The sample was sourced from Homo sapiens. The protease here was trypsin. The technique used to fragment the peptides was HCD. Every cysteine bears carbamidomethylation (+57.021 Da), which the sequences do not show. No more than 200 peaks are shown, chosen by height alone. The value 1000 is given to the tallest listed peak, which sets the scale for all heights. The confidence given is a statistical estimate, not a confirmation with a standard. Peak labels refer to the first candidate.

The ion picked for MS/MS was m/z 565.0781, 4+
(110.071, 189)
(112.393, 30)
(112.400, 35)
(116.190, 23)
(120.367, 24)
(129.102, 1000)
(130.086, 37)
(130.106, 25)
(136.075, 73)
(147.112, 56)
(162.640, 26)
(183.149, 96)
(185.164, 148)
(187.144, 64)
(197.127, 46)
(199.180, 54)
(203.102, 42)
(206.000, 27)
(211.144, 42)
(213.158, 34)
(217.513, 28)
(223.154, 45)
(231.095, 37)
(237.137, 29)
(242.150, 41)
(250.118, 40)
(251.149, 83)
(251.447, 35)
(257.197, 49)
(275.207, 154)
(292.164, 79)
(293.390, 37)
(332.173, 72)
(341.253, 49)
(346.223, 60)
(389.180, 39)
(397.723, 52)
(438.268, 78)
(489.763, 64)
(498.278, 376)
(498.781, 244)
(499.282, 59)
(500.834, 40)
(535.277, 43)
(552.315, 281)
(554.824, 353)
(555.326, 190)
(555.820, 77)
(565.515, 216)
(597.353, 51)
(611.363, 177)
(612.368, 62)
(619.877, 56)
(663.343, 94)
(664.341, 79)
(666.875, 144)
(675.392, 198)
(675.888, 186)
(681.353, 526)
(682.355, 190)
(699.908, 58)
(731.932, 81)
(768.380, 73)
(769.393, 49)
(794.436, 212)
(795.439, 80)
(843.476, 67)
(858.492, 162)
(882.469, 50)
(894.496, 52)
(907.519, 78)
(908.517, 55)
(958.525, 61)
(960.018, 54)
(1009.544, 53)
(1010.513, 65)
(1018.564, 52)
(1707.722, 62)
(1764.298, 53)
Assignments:
y1 +K: 147.112
y2 +K: 275.207
y3 +Y: 438.268
y4 +N: 552.315
y5 +E: 681.353
y6 +L: 794.436
y6(2+): 397.723
y7 +L: 907.519
y11(2+): 699.908
y14(2+) +STV: 843.476
y16(2+) +TE: 958.525
b3 +KVI: 341.253
b8: 858.492
b9(2+) +H: 498.278
b10(2+) +L: 554.824
b11(2+) +I: 611.363
b12(2+) +Q: 675.392
b13(2+) +L: 731.932
y1-H2O: 129.102
y1-NH3: 130.086
y2-H2O: 257.197
y5-H2O: 663.343
y5-H2O(2+): 332.173
y8-NH3: 1018.564
b2-NH3: 211.144
b9-NH3(2+): 489.763
b12-NH3(2+): 666.875
internal VI-CO: 185.164
internal TE-CO: 203.102
internal VI: 213.158
internal HL-CO: 223.154
internal TE: 231.095
internal IQ: 242.150
internal HL: 251.149
internal YK: 292.164
immonium H: 110.071
immonium Y: 136.075
y1-H2O 13C: 130.106
b9(2+) 13C: 498.781
b9(2+) 13C2: 499.282
b10(2+) 13C: 555.326
y5-H2O 13C: 664.341
b12(2+) 13C: 675.888
y5 13C: 682.355
y6 13C: 795.439
y7 13C: 908.517
Best hit: KVITESTVHLIQLLENYKK as its M+1 isotope - strong
Formula: C103H174N26O30
Explained intensity: 79%
Cleavages seen: 13 of 18
Neutral mass: 2256.283 Da (M+1 peak)
Order taken from the database: K1-I3, T4-E5, S6-V8